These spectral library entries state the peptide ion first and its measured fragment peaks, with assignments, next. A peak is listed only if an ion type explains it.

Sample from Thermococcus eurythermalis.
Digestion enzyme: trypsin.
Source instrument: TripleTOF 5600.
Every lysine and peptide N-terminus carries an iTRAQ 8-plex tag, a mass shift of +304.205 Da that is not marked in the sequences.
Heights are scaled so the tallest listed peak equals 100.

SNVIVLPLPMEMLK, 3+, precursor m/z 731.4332
183.149 13 int LP-CO
201.105 19 int PM-CO
211.144 8 int LP
229.100 17 int PM
261.091 5 int ME
305.211 5 tag ion
358.144 25 int PME
392.242 5 b1+
451.316 35 y1+
488.275 4 b2-H2O+
489.184 8 int PMEM
506.284 33 b2+
564.400 18 y2+
577.354 18 a3+
605.351 100 b3+
690.444 7 a4+
695.435 14 y3+
718.435 93 b4+
817.504 82 b5+
824.477 15 y4+
930.587 35 b6+
955.513 4 y5+
1052.579 5 y6+
1140.738 6 b8+
1262.715 5 y8+
Conf.: very strong